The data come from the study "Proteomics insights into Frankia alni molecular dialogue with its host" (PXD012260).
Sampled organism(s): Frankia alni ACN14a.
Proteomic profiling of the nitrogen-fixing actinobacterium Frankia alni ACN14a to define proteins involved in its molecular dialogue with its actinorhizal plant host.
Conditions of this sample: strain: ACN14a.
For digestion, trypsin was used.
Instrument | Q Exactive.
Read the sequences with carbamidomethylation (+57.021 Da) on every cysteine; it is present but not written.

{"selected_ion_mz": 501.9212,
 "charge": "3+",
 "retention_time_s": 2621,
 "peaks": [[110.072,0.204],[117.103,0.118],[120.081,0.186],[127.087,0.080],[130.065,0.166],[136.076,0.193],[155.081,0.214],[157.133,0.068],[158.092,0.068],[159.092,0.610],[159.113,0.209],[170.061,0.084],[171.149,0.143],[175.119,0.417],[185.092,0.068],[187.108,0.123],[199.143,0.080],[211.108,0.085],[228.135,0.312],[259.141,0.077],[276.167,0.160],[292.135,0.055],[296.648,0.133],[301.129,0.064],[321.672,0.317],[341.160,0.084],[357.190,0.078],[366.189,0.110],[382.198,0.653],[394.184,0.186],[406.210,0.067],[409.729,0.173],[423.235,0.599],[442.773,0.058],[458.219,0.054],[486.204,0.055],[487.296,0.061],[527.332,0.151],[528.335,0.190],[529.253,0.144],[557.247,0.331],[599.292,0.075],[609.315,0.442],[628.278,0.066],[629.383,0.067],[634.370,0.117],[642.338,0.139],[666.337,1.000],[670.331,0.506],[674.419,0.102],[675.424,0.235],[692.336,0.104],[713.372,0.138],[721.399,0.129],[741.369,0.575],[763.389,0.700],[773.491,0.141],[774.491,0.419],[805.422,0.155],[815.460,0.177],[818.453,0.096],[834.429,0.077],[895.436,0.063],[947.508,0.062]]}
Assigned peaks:
175.119: y1
276.167: y2
423.235: y3
609.315: y4
666.337: y5
763.389: y6
382.198: y6^2
834.429: y7
947.508: y8
394.184: b5
557.247: b6
670.331: b7
741.369: b8
895.436: b10
259.141: y2-NH3
406.210: y3-NH3
296.648: y4-NH3^2
158.092: a3
366.189: a5
529.253: a6
642.338: a7
713.372: a8
127.087: internal PG-CO
155.081: internal PG
301.129: internal HY
341.160: internal PGW
110.072: imm(H)
120.081: imm(F)
136.076: imm(Y)
159.092: imm(W)
Leading candidate: AGGAHYLAPGWFTR
Reliability: 99%
Other possibilities: -
Chemical formula: C71H98N20O17; Monoisotopic mass: 1502.7419 Da; Mass error: -0.1 ppm; Explained intensity: 65%; Bond coverage: 9 of 13; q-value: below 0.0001; Protein match: Deazaflavin-dependent nitroreductase (FRAAL5133, Q0RFH0); Position in protein: 12-25; Species: Frankia alni; Precursor neutral mass: 1502.742 Da; Residues whose order the peaks leave open: A1-H5
Likely co-fragmented peptide: LAPSFAALGR, 2+, precursor 501.79. Ions: y5 487.296, y6 634.370, y7 721.399, y8 818.453